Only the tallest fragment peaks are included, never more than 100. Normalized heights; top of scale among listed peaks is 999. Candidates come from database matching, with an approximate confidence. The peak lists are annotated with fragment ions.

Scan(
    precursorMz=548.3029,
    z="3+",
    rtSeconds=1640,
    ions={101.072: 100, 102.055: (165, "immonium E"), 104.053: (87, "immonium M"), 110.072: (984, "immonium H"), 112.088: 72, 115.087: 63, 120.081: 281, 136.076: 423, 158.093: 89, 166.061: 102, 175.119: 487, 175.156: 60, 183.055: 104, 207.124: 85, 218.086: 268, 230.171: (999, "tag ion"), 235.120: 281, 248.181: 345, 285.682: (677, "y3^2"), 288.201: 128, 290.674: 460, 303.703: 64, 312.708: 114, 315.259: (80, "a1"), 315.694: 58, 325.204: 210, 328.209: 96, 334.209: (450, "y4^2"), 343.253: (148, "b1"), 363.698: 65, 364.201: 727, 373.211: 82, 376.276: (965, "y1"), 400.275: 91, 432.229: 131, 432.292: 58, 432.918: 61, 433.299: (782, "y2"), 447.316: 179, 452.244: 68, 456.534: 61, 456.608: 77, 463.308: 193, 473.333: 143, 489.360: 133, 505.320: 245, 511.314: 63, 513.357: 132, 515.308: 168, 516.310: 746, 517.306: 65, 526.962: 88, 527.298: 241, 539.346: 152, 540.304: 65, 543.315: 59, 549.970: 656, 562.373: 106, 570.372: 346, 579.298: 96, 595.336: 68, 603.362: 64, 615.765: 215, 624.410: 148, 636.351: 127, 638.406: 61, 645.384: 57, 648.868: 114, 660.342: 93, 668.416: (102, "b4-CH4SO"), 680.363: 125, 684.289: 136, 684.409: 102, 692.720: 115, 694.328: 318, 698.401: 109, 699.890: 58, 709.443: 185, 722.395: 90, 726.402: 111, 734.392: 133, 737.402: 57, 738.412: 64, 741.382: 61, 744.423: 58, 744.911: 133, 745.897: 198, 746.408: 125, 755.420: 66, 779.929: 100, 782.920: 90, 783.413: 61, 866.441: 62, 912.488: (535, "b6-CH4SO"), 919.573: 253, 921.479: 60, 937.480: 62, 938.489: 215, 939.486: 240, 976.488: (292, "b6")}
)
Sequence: [TMT6plex]-LM[Oxidation]LEEDPHGK[TMT6plex]
Conf.: strong
Formula: C66[13C]8H121N15[15N]2O22S
Calculated mass: 1641.8802 Da
Precursor error: +4.1 ppm
Bonds covered: 5 of 9
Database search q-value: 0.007
Protein: Intercellular adhesion molecule 2 (Icam2, F7F7V6)
Organism: Rattus norvegicus
Residues the ladder does not order: M2-D6

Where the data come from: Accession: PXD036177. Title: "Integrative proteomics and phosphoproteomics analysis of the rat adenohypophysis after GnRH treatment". The specimen is from Rattus norvegicus. The protease here was trypsin. Which instrument and fragmentation? Q Exactive HF and HCD.